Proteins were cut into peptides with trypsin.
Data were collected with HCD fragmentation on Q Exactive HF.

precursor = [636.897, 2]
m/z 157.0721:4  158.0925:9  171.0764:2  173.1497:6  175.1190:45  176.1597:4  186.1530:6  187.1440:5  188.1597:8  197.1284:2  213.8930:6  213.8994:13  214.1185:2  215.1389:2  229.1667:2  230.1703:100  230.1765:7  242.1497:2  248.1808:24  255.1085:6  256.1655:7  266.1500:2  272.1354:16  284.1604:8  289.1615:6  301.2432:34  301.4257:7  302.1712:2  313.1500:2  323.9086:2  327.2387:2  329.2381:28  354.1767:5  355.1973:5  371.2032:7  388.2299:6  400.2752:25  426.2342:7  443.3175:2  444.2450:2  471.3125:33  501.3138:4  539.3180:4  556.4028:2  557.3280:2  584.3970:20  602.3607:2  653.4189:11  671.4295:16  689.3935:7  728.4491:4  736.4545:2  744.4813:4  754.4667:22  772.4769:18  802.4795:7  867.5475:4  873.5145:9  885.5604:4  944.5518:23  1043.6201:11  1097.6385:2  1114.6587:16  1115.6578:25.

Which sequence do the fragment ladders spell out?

The precursor appears at m/z 636.897 with charge 2+; its neutral mass is 1271.779 Da.

Start at 19.018 (water plus a proton) and follow the y series from the C-terminus:
y1 175.1190: +156.1012 = R
y2 289.1615: +114.0425 = N
y3 388.2299: +99.0684 = V
y4 501.3138: +113.0839 = L/I
y5 602.3607: +101.0469 = T
y6 689.3935: +87.0328 = S
y7 802.4795: +113.0860 = L/I
y8 873.5145: +71.0350 = A
y9 944.5518: +71.0373 = A
Delta mass, final y ion to intact peptide (MH+): 328.23 = V with the terminal +229.16

b series, reading in from the N-terminus, initial value a proton (1.007):
b1 329.2381: +328.2308 = V with the terminal +229.16
b2 400.2752: +71.0371 = A
b3 471.3125: +71.0373 = A
b4 584.3970: +113.0845 = L/I
b5 671.4295: +87.0325 = S
b6 772.4769: +101.0474 = T
b7 885.5604: +113.0835 = L/I
The last b ion falls 369.22 short of MH+ minus water, which corresponds to a stretch that the mass alone does not identify

Spectrum assigned to [+229.1629]-VAAISTIVNR (calc. 1271.776 Da). The steps do not tell L from I, so the letters chosen there are not shown by the ladders.

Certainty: almost certain
What each peak is: y1 at 175.1190, y2 at 289.1615, y3 at 388.2299, y4 at 501.3138, y5 at 602.3607, y6 at 689.3935, y7 at 802.4795, y8 at 873.5145, y9 at 944.5518, b1 at 329.2381, b2 at 400.2752, b3 at 471.3125, b4 at 584.3970, b5 at 671.4295, b6 at 772.4769, b7 at 885.5604, y1-NH3 at 158.0925, y2-NH3 at 272.1354, y3-NH3 at 371.2032, b5-H2O at 653.4189, b6-H2O at 754.4667, b7-H2O at 867.5475, a1 at 301.2432, a3 at 443.3175, a4 at 556.4028, a6 at 744.4813, TI-CO internal at 187.1440, TI-H2O internal at 197.1284, VN internal at 214.1185, TI internal at 215.1389, AAI internal at 256.1655, IST-H2O internal at 284.1604, IST internal at 302.1712, cleaved tag at 230.1703